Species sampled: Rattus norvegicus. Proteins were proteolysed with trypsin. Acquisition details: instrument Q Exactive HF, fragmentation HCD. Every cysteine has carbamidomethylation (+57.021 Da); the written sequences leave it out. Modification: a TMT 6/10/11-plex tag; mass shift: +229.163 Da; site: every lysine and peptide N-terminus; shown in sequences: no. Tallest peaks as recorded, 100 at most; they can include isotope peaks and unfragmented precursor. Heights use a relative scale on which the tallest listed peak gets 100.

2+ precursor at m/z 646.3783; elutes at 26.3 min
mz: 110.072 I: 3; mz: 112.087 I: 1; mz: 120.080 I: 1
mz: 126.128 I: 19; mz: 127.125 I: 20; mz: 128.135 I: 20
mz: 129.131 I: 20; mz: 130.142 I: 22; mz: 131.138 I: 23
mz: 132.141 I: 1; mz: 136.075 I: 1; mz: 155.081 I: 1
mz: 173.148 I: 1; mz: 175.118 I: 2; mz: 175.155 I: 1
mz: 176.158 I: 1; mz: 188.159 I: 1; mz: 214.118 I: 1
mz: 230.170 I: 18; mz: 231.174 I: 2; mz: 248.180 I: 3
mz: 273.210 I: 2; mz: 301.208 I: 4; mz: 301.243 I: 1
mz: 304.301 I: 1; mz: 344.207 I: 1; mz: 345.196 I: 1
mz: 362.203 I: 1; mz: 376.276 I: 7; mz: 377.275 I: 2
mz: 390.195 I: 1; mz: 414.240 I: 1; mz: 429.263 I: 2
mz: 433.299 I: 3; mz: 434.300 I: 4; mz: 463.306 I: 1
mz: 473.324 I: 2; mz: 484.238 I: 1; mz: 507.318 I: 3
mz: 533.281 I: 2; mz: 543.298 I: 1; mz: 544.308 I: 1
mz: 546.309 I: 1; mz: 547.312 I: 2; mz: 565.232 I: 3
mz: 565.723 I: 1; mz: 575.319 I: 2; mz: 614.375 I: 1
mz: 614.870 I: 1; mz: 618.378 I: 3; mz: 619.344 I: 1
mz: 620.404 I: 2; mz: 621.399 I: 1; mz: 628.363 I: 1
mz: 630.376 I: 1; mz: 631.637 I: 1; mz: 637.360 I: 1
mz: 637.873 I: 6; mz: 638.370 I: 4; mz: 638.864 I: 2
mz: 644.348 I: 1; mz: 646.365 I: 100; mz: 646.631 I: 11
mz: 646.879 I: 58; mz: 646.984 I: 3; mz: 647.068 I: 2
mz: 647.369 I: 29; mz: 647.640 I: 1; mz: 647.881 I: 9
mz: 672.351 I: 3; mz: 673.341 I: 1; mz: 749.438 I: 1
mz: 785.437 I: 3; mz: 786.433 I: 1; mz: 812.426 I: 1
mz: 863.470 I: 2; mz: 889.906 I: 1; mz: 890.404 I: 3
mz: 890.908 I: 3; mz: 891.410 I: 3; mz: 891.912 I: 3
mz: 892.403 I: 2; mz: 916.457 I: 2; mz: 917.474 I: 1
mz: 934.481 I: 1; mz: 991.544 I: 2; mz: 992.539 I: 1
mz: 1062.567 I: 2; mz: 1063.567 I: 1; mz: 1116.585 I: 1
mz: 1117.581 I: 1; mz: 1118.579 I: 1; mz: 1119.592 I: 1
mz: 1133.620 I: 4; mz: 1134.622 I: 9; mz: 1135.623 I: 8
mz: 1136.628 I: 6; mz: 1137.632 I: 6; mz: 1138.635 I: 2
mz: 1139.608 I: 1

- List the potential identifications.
  AQNELMK
Probability: 99%
Not ruled out: none in contention

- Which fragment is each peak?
  tag reporter = 131.138; tag reporter = 130.142; tag reporter = 129.131; tag reporter = 128.135; tag reporter = 127.125; tag reporter = 126.128; cleaved tag = 230.170; y1 = 376.276; prec-NH3++ = 637.873; prec-NH3++ M+1 = 638.370; b1 = 301.208; y2 = 507.318; b4 = 672.351; b5 = 785.437; b2 = 429.263; cleaved tag M+1 = 231.174; y3 = 620.404; a1 = 273.210; y6 = 991.544; y5 = 863.470; tag reporter M+1 = 132.141; prec-H2O++ = 637.360; b3 = 543.298; y6 M+1 = 992.539; y4 = 749.438

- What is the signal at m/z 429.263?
  What appears at m/z 429.263 is b2, namely the first 2 residues (AQ), charge 1+.

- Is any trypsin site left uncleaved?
  No missed cleavages.